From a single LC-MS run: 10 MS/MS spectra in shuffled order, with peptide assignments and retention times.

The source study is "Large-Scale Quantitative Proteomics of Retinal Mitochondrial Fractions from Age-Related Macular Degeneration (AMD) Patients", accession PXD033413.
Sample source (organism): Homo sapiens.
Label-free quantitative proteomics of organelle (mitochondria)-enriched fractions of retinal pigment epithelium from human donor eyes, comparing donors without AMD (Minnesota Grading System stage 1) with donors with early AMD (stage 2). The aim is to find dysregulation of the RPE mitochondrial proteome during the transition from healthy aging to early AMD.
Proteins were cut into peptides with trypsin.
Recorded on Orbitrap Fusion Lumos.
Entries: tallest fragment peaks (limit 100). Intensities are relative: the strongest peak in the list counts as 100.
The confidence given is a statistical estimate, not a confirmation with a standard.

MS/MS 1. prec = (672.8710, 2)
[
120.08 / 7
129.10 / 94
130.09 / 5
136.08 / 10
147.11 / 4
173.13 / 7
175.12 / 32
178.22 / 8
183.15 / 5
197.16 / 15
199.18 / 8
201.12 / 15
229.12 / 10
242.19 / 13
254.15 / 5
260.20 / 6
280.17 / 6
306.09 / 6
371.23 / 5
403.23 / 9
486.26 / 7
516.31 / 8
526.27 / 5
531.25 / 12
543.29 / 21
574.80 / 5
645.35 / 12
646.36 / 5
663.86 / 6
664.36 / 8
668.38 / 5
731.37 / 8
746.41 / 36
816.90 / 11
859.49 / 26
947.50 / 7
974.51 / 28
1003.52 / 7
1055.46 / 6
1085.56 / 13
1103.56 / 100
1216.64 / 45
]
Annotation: 1103.56 -> y9 | 1216.64 -> y10 | 746.41 -> y6 | 175.12 -> y1 | 974.51 -> y8 | 859.49 -> y7 | 201.12 -> internal DL-CO | 242.19 -> b2 | 229.12 -> internal DL | 403.23 -> y3 | 664.36 -> precursor-NH3++ | 516.31 -> y4 | 486.26 -> b4 | 663.86 -> precursor-H2O++ | 371.23 -> b3
ID: KIEDLTEILDR
Chance of being right: 0.99
Elution time: 83.3 minutes

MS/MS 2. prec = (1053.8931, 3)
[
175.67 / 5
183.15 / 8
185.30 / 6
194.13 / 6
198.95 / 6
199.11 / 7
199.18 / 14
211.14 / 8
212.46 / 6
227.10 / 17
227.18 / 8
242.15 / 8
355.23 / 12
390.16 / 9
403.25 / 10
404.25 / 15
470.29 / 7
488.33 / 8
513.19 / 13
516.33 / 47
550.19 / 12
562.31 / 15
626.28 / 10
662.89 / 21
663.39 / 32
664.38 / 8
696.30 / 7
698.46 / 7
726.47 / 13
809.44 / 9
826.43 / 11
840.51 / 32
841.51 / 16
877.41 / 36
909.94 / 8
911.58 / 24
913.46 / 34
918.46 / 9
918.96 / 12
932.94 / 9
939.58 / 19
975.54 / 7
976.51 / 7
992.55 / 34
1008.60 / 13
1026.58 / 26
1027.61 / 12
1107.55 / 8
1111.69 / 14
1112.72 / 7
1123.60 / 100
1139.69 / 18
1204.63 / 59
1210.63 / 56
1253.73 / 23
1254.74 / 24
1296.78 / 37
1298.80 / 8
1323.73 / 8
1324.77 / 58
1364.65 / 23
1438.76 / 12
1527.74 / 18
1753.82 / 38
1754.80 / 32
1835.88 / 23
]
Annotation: 1123.60 -> y11 | 1324.77 -> b12 | 1210.63 -> y12 | 516.33 -> b4 | 1296.78 -> a12 | 913.46 -> y9 | 840.51 -> b7 | 663.39 -> b12++ iso1 | 911.58 -> a8 | 1254.74 -> b11 iso1 | 1253.73 -> b11 | 1835.88 -> y18 | 662.89 -> b12++ | 939.58 -> b8 | 1139.69 -> b10 | 227.10 -> internal PE | 404.25 -> y4 | 562.31 -> y6 | 726.47 -> b6 | 1008.60 -> b9-H2O | 918.96 -> y18++ iso1 | 826.43 -> y8 | 626.28 -> internal PEGDNL | 403.25 -> b3 | 918.46 -> y18++ | 183.15 -> internal LP-CO | 211.14 -> internal LP | 1323.73 -> y13 | 909.94 -> y18-NH3++ | 975.54 -> b18++ | 470.29 -> b8++ | 199.11 -> internal PE-CO
ID: RFVLPLNVSLNAPEGDNLSPLSYTSASAVK
Chance of being right: 0.99
Probably mixed in: LLQPEYC[+57.0215]PDPLYEVMLK, 2+, precursor 1054.52. Ions: 227.18 -> b2 | 355.23 -> b3 | 992.55 -> y8 | 1204.63 -> y10 | 1753.82 -> y14
Elution time: 137.7 minutes

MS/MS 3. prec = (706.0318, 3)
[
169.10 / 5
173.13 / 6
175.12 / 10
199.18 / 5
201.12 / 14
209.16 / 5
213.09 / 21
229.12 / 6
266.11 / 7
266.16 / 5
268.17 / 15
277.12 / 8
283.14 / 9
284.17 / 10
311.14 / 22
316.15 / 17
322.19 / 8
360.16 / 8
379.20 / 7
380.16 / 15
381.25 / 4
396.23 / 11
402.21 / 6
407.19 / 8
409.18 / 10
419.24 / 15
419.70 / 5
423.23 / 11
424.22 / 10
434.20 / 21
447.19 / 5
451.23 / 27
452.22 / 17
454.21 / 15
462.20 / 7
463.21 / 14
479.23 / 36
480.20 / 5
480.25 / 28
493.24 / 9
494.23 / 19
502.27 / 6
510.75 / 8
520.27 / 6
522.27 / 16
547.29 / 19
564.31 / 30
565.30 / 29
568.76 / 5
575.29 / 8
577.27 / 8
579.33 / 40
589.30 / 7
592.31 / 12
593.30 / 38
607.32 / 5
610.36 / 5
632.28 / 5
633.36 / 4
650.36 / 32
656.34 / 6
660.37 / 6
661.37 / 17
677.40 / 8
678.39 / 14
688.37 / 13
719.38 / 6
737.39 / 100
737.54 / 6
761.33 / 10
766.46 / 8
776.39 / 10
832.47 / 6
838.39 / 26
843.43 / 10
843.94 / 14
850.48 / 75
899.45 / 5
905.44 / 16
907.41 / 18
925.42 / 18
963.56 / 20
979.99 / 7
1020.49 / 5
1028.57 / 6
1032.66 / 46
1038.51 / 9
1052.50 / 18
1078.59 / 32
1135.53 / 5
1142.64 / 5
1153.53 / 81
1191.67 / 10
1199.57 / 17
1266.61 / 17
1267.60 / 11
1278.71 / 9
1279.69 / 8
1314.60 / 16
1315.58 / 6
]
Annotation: 737.39 -> y7 | 1153.53 -> b11 | 850.48 -> y8 | 579.33 -> y5 | 593.30 -> b6 | 1078.59 -> y10 | 650.36 -> y6 | 480.25 -> y4 | 838.39 -> b8 | 963.56 -> y9 | 907.41 -> b9-H2O | 925.42 -> b9 | 1266.61 -> b12 | 316.15 -> internal SLD | 522.27 -> b5 | 454.21 -> b9-H2O++ | 201.12 -> internal SL | 463.21 -> b9++ | 423.23 -> y3 | 175.12 -> y1 | 409.18 -> b4 | 1191.67 -> y11 | 1038.51 -> b10 | 1278.71 -> y12 | 510.75 -> b10-H2O++ | 322.19 -> y2 | 577.27 -> b11++ | 832.47 -> y8-H2O | 229.12 -> internal LD | 719.38 -> y7-H2O | 173.13 -> internal SL-CO | 568.76 -> b11-NH3++ | 419.70 -> b8++ | 1020.49 -> b10-H2O | 447.19 -> internal MSLD
ID: HAAEIANMSLDILSAVGTFR
Chance of being right: 0.99
Probably mixed in: APVLPLVLPLQPR, 2+, precursor 706.95. Ions: 169.10 -> b2 | 268.17 -> b3 | 381.25 -> b4 | 610.36 -> y5 | 1032.66 -> y9
Elution time: 140.0 minutes

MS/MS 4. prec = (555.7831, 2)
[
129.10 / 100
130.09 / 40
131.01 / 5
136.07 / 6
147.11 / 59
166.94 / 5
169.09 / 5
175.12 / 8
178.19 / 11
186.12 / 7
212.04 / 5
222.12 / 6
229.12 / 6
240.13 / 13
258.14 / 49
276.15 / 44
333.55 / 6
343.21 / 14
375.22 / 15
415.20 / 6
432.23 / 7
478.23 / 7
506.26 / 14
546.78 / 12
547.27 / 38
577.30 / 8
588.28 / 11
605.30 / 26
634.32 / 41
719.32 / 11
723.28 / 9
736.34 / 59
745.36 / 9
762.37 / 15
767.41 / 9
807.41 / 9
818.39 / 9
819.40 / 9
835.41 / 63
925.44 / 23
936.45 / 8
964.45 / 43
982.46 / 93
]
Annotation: 129.10 -> y1-H2O | 982.46 -> y9 | 835.41 -> b8 | 147.11 -> y1 | 736.34 -> b7 | 258.14 -> y2-H2O | 276.15 -> y2 | 964.45 -> b9 | 634.32 -> y6 | 130.09 -> y1-NH3 | 547.27 -> precursor-NH3++ | 605.30 -> b6 | 925.44 -> y8 | 762.37 -> y7 | 375.22 -> y3 | 506.26 -> y4 | 546.78 -> precursor-H2O++ | 719.32 -> b7-NH3 | 807.41 -> a8 | 745.36 -> y7-NH3 | 577.30 -> y5 | 186.12 -> b2 | 229.12 -> internal VE | 136.07 -> Y immonium | 169.09 -> b2-NH3
ID: KGYQGAMVEK
Chance of being right: 0.99
Elution time: 23.6 minutes

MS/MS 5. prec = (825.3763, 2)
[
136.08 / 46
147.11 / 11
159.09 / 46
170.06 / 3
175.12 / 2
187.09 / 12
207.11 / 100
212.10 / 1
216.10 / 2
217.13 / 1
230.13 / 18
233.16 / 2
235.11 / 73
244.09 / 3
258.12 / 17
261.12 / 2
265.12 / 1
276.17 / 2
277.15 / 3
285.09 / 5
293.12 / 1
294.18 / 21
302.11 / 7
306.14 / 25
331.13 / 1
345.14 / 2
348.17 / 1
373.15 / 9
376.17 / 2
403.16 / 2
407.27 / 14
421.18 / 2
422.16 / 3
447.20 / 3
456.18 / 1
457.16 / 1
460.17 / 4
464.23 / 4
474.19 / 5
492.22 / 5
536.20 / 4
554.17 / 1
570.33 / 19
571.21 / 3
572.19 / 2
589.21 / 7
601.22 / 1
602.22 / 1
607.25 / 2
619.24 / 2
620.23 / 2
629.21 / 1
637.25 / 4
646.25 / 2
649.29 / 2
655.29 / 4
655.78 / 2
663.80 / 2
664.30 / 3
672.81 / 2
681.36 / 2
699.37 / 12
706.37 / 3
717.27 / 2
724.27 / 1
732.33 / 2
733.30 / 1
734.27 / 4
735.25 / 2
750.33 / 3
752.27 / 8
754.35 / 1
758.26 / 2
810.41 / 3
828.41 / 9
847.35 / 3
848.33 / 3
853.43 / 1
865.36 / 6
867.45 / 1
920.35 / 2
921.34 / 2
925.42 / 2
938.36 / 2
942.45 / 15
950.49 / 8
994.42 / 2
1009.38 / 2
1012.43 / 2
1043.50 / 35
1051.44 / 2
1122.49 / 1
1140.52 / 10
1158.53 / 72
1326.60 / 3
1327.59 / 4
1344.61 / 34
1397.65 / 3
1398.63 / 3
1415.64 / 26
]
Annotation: 207.11 -> a2 | 235.11 -> b2 | 1158.53 -> y9 | 159.09 -> W immonium | 136.08 -> Y immonium | 1043.50 -> y8 | 1344.61 -> y10 | 1415.64 -> y11 | 306.14 -> b3 | 294.18 -> y2 | 570.33 -> y4 | 230.13 -> internal AW-CO | 258.12 -> internal AW | 942.45 -> y7 | 407.27 -> y3 | 699.37 -> y5 | 147.11 -> y1 | 1140.52 -> y9-H2O | 828.41 -> y6 | 302.11 -> internal WD | 492.22 -> b4 | 536.20 -> internal NEEY | 464.23 -> a4 | 460.17 -> internal DTNE | 1327.59 -> y10-NH3 | 277.15 -> y2-NH3 | 1326.60 -> y10-H2O | 244.09 -> internal NE | 664.30 -> y10-NH3++ | 422.16 -> internal EEY | 810.41 -> y6-H2O | 1397.65 -> y11-H2O | 1398.63 -> y11-NH3 | 276.17 -> y2-H2O | 672.81 -> y10++ | 681.36 -> y5-H2O | 925.42 -> y7-NH3 | 607.25 -> b5 | 216.10 -> internal TN | 663.80 -> y10-H2O++ | 403.16 -> internal WDT | 345.14 -> internal TNE | 293.12 -> internal EY | 331.13 -> internal DTN | 265.12 -> internal EY-CO
ID: AYAWDTNEEYLFK
Chance of being right: 0.99
Elution time: 100.0 minutes

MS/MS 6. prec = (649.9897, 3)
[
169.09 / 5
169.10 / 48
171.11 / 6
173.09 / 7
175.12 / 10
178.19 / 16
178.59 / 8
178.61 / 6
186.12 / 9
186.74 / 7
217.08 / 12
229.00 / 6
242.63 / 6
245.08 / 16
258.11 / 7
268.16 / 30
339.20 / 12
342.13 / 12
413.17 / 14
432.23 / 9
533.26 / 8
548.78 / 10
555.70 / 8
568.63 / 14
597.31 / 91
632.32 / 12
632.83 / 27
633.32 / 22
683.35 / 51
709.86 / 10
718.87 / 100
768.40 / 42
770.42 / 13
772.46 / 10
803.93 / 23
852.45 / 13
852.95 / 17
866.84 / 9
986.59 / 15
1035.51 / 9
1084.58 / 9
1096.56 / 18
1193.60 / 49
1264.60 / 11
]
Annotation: 718.87 -> y14++ | 597.31 -> y11++ | 683.35 -> y13++ | 1193.60 -> y11 | 169.10 -> internal PA | 768.40 -> y15++ | 268.16 -> internal PAV | 632.83 -> y12++ | 803.93 -> y16++ | 1096.56 -> y10 | 852.95 -> y17++ iso1 | 245.08 -> b2 | 413.17 -> b4 | 568.63 -> y17+++ | 852.45 -> y17++ | 217.08 -> a2 | 339.20 -> internal PAVA | 342.13 -> b3 | 548.78 -> y10++ | 709.86 -> y14-H2O++ | 432.23 -> y4 | 258.11 -> internal QE | 173.09 -> internal AT
ID: DEPAVATAPPGRPQEMGPK
Chance of being right: 0.99
Elution time: 36.8 minutes

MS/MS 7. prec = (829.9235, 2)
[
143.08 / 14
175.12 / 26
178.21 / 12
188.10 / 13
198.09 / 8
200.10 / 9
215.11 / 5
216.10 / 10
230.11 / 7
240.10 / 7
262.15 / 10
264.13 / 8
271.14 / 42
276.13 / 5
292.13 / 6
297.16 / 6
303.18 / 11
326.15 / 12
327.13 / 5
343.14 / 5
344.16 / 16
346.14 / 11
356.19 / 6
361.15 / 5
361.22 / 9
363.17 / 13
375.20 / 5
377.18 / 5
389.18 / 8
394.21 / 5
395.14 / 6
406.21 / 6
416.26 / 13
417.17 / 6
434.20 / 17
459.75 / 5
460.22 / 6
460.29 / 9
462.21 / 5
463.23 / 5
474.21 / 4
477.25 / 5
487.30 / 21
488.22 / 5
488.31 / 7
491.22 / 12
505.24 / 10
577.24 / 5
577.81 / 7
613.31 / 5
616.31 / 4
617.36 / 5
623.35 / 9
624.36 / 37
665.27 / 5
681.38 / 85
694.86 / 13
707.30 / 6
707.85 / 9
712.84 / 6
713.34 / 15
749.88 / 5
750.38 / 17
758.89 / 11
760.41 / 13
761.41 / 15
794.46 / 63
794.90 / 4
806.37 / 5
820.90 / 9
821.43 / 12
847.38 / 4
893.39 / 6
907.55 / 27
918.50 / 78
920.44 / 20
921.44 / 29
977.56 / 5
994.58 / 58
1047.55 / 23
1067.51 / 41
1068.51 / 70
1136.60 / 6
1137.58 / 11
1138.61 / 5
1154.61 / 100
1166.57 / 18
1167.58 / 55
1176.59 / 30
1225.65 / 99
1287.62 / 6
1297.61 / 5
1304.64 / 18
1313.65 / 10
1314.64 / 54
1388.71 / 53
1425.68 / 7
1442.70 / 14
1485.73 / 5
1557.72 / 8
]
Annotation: 1154.61 -> y10 | 1225.65 -> y11 | 681.38 -> y6 | 794.46 -> y7 | 994.58 -> y9 | 1388.71 -> y12 | 271.14 -> b3 | 624.36 -> y5 | 907.55 -> y8 | 175.12 -> y1 | 487.30 -> y4 | 750.38 -> y13-NH3++ | 434.20 -> b4 | 143.08 -> b2 | 363.17 -> internal AQY | 694.86 -> y12++ | 416.26 -> y3 | 1137.58 -> y10-NH3 | 758.89 -> y13++ | 303.18 -> y2 | 505.24 -> b5 | 200.10 -> internal AQ | 264.13 -> internal QY-CO | 577.81 -> y10++ | 395.14 -> internal YAC[+57.0215] | 417.17 -> b4-NH3 | 292.13 -> internal QY | 406.21 -> a4 | 1136.60 -> y10-H2O | 361.15 -> internal C[+57.0215]SL | 977.56 -> y9-NH3 | 749.88 -> y13-H2O++ | 477.25 -> a5 | 665.27 -> b6 | 847.38 -> b8-H2O
ID: AAQYAC[+57.0215]SLLGHALQR
Chance of being right: 0.99
Probably mixed in: NTQFVFC[+57.0215]HYVVSR, 2+, precursor 828.90. Ions: 216.10 -> b2 | 262.15 -> y2 | 344.16 -> b3 | 361.22 -> y3 | 460.29 -> y4 | 491.22 -> b4 | 623.35 -> y5 | 760.41 -> y6 | 920.44 -> y7 | 1067.51 -> y8 | 1166.57 -> y9 | 1313.65 -> y10
Elution time: 66.1 minutes

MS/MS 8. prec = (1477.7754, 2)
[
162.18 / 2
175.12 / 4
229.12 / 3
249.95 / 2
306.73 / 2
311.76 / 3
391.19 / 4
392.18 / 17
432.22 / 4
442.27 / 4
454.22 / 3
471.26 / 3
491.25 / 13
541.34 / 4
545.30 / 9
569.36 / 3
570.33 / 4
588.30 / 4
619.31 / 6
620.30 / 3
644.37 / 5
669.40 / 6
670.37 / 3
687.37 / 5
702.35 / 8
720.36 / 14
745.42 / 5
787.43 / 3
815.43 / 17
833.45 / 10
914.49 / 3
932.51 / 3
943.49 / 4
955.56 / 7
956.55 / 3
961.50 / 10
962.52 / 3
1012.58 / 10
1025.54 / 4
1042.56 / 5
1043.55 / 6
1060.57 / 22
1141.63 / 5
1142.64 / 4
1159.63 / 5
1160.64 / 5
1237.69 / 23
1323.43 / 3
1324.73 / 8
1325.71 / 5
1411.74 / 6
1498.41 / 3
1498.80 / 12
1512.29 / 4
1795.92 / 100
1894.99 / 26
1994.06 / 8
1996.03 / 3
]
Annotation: 1795.92 -> y17 | 1894.99 -> y18 | 1237.69 -> y11 | 1060.57 -> b9 | 392.18 -> b3 | 815.43 -> b7-H2O | 720.36 -> b6 | 491.25 -> b4 | 1498.80 -> y14 | 1012.58 -> y9 | 833.45 -> b7 | 961.50 -> b8 | 545.30 -> y4 | 702.35 -> b6-H2O | 1324.73 -> y12 | 1994.06 -> y19 | 955.56 -> y8 | 1043.55 -> b9-NH3 | 619.31 -> b5 | 1411.74 -> y13 | 1160.64 -> b10 iso1 | 1159.63 -> b10 | 1042.56 -> b9-H2O | 644.37 -> y5 | 1141.63 -> b10-H2O | 745.42 -> y6 | 442.27 -> internal VQTL | 943.49 -> b8-H2O | 175.12 -> y1 | 432.22 -> y3 | 229.12 -> b2 | 471.26 -> internal QTLQ
ID: DLYVQTLQVVPAESSSPQGPLTVLQER
Chance of being right: 0.99
Elution time: 138.6 minutes

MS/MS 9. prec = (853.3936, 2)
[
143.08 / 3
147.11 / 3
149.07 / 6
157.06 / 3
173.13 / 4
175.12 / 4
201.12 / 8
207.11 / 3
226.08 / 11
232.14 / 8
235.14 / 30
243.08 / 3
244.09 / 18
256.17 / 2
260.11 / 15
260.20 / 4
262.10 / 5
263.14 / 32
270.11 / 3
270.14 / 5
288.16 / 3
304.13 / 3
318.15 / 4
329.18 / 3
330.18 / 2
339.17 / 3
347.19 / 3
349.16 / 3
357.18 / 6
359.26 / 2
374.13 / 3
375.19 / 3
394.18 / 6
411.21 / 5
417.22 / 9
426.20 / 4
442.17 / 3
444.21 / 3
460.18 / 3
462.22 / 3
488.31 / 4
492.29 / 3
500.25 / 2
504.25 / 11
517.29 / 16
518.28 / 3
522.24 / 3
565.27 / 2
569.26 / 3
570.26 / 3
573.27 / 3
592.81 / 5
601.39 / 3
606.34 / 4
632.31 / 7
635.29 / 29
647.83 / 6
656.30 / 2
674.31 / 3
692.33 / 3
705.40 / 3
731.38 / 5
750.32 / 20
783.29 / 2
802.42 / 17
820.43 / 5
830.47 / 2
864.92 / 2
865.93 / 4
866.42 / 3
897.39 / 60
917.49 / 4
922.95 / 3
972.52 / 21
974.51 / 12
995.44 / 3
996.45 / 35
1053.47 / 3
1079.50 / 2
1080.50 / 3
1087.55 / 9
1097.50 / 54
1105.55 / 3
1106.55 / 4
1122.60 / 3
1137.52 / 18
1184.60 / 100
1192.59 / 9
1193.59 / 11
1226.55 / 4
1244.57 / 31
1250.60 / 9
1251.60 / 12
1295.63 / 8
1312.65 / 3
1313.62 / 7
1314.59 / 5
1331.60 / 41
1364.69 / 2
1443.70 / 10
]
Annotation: 897.39 -> y8 | 1097.50 -> y10 | 1331.60 -> y12 | 996.45 -> y9 | 1244.57 -> y11 | 635.29 -> y6 | 750.32 -> y7 | 244.09 -> b3-H2O | 504.25 -> y5 | 417.22 -> y4 | 232.14 -> y2 | 201.12 -> internal SL | 357.18 -> b4-H2O | 270.14 -> internal SSL-H2O | 262.10 -> b3 | 175.12 -> y1 | 173.13 -> internal SL-CO | 1226.55 -> y11-H2O | 288.16 -> internal SSL | 444.21 -> b5-H2O | 1080.50 -> y10-H2O iso1 | 375.19 -> b4 | 347.19 -> a4 | 692.33 -> b7-H2O | 157.06 -> b2-H2O | 462.22 -> b5 | 1079.50 -> y10-H2O
ID: SSSLSFTVFDMSGQGR
Chance of being right: 0.99
Probably mixed in: AAIVHNVDSDDLISMGSNDIEVLK, 3+, precursor 852.42. Ions: 143.08 -> b2 | 147.11 -> y1 | 256.17 -> b3 | 260.20 -> y2 | 359.26 -> y3 | 488.31 -> y4 | 492.29 -> b5 | 601.39 -> y5 | 606.34 -> b6 | 705.40 -> b7 | 820.43 -> b8 | 830.47 -> y7 | 917.49 -> y8 | 974.51 -> y9 | 1105.55 -> y10 | 1137.52 -> b11 | 1192.59 -> y11 | 1250.60 -> b12
Elution time: 108.9 minutes

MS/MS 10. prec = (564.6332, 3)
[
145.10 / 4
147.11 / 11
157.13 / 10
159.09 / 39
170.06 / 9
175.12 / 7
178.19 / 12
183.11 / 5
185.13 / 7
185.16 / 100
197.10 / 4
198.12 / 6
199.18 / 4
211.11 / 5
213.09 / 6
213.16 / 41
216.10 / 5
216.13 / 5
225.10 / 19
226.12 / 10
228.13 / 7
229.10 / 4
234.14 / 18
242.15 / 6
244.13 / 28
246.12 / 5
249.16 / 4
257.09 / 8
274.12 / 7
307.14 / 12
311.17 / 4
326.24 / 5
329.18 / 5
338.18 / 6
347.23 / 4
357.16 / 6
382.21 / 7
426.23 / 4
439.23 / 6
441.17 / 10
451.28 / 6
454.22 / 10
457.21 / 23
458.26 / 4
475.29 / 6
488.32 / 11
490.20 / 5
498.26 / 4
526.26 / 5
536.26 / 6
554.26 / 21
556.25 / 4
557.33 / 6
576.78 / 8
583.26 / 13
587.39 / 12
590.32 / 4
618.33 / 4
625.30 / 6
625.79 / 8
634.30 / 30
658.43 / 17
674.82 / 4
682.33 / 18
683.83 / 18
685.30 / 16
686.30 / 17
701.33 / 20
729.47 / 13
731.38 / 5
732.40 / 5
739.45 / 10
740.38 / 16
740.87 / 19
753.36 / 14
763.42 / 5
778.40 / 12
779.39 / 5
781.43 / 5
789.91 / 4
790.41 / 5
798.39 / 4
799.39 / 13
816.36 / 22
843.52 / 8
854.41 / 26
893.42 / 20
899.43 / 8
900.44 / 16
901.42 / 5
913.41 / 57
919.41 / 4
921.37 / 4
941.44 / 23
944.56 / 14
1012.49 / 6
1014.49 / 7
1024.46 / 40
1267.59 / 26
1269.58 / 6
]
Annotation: 185.16 -> a2 | 213.16 -> b2 | 1024.46 -> y9 | 634.30 -> y11++ | 1267.59 -> y11 | 893.42 -> y8 | 740.87 -> y13++ iso1 | 234.14 -> y2 | 683.83 -> y12++ | 740.38 -> y13++ | 778.40 -> y7 | 147.11 -> y1 | 576.78 -> y10++ | 625.79 -> y11-NH3++ | 625.30 -> y11-H2O++ | 475.29 -> y4 | 216.13 -> y2-H2O | 329.18 -> internal QIS | 326.24 -> b3 | 490.20 -> internal DKMD | 311.17 -> internal QIS-H2O | 347.23 -> y3 | 674.82 -> y12-H2O++ | 789.91 -> y14++ | 590.32 -> y5 | 458.26 -> y4-NH3
ID: LVLVDKMDSTDQISK
Chance of being right: 0.99
Probably mixed in: LATNAAVTVLR, 2+, precursor 564.84. Ions: 175.12 -> y1 | 185.13 -> b2 | 488.32 -> y4 | 587.39 -> y5 | 658.43 -> y6 | 729.47 -> y7 | 944.56 -> y9
Elution time: 56.7 minutes